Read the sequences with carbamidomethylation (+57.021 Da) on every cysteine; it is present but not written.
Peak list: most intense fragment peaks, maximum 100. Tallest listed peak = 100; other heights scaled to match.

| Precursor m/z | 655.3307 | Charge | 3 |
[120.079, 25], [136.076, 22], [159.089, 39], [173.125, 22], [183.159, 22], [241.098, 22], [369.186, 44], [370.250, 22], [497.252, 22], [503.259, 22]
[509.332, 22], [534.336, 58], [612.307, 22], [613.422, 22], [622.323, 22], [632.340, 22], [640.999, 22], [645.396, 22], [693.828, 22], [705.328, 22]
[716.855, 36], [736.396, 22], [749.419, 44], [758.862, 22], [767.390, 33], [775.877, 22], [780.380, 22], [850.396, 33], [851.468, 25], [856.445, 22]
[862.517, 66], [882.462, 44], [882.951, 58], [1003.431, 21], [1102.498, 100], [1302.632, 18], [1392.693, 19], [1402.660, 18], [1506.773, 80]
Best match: VTWAPPPSIDLTNFLVR and a potassium ion in place of a proton (+37.956 Da), position not fixed by the fragments
Confidence: toss-up, 40%
Measured neutral mass: 1962.970 Da
Assignments:
120.079	immonium F
369.186	b3-H2O
370.250	y3-NH3
534.336	y4
749.419	y6
862.517	y7
882.462	y15^2+
1102.498	b10
1392.693	y12-NH3
1506.773	y13

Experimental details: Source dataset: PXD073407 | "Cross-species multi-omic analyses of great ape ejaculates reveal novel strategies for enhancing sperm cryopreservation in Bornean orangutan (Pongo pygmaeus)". Species listed for the study: Pan troglodytes and Pongo pygmaeus. Sample details: material: seminal plasma. Peptides were produced with trypsin as the protease. Recorded on Orbitrap Fusion.